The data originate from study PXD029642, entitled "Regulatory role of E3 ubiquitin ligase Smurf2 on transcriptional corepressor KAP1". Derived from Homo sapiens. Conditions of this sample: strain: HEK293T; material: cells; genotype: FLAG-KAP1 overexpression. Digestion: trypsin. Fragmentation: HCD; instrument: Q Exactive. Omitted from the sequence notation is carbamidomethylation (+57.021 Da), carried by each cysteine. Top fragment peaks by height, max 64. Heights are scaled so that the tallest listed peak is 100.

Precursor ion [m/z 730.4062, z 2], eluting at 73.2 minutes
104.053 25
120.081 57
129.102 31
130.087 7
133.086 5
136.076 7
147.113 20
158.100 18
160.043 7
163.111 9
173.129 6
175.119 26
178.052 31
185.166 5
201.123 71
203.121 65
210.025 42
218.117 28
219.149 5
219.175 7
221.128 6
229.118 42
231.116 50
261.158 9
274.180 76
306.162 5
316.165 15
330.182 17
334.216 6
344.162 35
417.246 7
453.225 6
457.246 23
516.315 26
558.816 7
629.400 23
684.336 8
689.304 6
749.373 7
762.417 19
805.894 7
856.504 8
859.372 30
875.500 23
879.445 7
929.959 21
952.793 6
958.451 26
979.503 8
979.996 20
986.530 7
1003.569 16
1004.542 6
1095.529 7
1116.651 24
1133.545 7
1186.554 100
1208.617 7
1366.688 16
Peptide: [+27.9949]-MAILQIMKELNK, 80%
Observed mass: 1458.798 Da
Peaks accounted for: [(104.053, "immonium M"), (129.102, "y1-H2O"), (130.087, "y1-NH3"), (147.113, "y1"), (160.043, "b1"), (261.158, "y2"), (316.165, "a3"), (344.162, "b3"), (457.246, "b4"), (558.816, "y9^2+"), (762.417, "y6"), (875.500, "y7"), (986.530, "y8-NH3"), (1003.569, "y8"), (1116.651, "y9")]